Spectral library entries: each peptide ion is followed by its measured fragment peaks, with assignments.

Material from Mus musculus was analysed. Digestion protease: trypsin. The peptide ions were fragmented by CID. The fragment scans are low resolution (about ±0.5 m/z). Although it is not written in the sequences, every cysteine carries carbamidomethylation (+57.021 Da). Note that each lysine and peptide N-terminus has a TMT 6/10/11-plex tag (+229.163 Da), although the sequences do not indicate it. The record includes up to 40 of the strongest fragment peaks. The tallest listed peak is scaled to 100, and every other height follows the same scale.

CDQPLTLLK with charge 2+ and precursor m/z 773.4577
(376.20,30%) (y1)
(489.16,15%) (y2)
(505.05,100%) (b2)
(598.68,40%)
(599.80,13%)
(602.20,17%) (y3)
(613.21,21%)
(633.06,39%) (b3)
(655.44,32%)
(691.46,19%)
(694.98,13%)
(703.20,16%) (y4)
(720.67,21%)
(727.84,42%)
(731.12,16%)
(737.29,14%)
(738.32,14%)
(742.20,22%)
(746.97,39%)
(752.15,23%)
(755.93,37%)
(757.84,36%)
(758.77,13%)
(759.95,13%)
(762.28,13%)
(764.57,79%) (precursor-H2O 2+)
(767.14,34%)
(809.39,14%)
(818.65,27%)
(819.35,37%)
(843.24,18%) (b5)
(913.39,50%) (y6)
(914.42,14%) (y6 M+1)
(966.78,14%)
(995.08,13%)
(1024.27,34%)
(1041.41,59%) (y7)
(1170.32,19%) (b8)
(1388.46,22%)
(1391.47,14%)
Probability: 99%

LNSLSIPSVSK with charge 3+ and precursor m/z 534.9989
(266.20,3%)
(363.75,2%) (b5-H2O 2+)
(364.82,16%) (y5-H2O 2+)
(371.29,3%)
(373.22,4%)
(373.87,100%) (y5 2+)
(375.04,2%)
(376.31,20%) (y1)
(377.29,2%) (y1 M+1)
(420.42,36%) (b6-H2O 2+)
(429.40,12%) (b6 2+)
(430.34,3%)
(462.29,2%)
(463.33,52%) (y2)
(464.23,7%) (y2 M+1)
(477.88,6%) (b7 2+)
(508.81,3%)
(512.33,2%)
(514.00,2%)
(517.38,5%)
(520.32,2%)
(521.45,3%)
(523.11,7%)
(525.79,3%)
(528.99,18%) (precursor-H2O 3+)
(561.89,78%) (b9-H2O 2+)
(563.33,2%)
(570.23,2%)
(570.95,31%) (b9 2+)
(605.33,2%)
(614.46,33%) (b10 2+)
(649.38,3%) (y4)
(659.19,2%)
(726.32,7%) (b5-H2O)
(728.46,4%) (y5-H2O)
(744.29,4%) (b5)
(746.28,25%) (y5)
(747.34,4%) (y5 M+1)
(856.45,2%)
(857.54,64%) (b6)
Probability: 99%